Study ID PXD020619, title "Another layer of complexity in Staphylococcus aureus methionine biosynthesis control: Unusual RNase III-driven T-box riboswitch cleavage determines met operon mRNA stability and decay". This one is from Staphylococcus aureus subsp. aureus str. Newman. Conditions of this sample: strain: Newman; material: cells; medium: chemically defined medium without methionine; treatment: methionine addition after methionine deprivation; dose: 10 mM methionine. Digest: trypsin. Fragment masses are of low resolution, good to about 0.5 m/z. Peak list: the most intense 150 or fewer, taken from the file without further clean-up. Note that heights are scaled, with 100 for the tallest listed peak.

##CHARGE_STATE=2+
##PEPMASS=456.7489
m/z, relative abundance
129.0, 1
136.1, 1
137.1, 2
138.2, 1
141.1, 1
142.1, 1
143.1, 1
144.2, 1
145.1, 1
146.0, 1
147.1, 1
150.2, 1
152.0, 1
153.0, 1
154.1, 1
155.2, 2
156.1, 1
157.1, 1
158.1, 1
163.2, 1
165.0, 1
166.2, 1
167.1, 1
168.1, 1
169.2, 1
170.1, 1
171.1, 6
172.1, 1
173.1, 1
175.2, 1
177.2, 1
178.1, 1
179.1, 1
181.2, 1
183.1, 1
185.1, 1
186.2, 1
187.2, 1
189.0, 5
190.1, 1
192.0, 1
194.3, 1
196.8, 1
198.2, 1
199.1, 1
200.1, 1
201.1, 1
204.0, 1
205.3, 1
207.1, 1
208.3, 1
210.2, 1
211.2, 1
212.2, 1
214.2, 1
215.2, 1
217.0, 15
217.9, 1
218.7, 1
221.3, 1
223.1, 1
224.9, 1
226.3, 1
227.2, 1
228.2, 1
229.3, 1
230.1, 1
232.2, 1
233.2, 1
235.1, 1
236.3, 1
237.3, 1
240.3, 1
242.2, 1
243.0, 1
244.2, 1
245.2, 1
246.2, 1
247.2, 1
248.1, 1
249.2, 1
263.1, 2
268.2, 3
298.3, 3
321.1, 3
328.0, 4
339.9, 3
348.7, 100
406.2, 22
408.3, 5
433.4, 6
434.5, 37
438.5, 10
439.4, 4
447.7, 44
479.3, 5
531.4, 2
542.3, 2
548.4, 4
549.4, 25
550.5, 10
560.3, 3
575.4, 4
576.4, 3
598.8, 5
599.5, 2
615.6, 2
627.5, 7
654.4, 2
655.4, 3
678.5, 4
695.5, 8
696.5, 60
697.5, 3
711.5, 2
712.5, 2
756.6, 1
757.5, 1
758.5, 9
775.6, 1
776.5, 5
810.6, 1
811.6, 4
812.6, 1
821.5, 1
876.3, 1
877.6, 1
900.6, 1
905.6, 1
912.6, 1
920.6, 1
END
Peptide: TDFDLR[+10.0083]K[+8.0142]
Probability correct: 0.99
Modifications: a heavy SILAC label on R6 and a heavy SILAC label on K7
Calculated mass: 911.4831 Da
Matched intensity: 71%
Cleavages seen: 5 of 6
Protein match: Glycine--tRNA ligase (glyQS, A6QHA8)
Ions assigned: 217.0: b2, 348.7: y5^2+, 406.2: y6^2+, 434.5: y3, 447.7: p-H2O^2+, 479.3: b4, 531.4: y4-H2O, 549.4: y4, 550.5: y4 iso1, 678.5: y5-H2O, 696.5: y5, 697.5: y5 iso1, 758.5: b6, 811.6: y6, 812.6: y6 iso1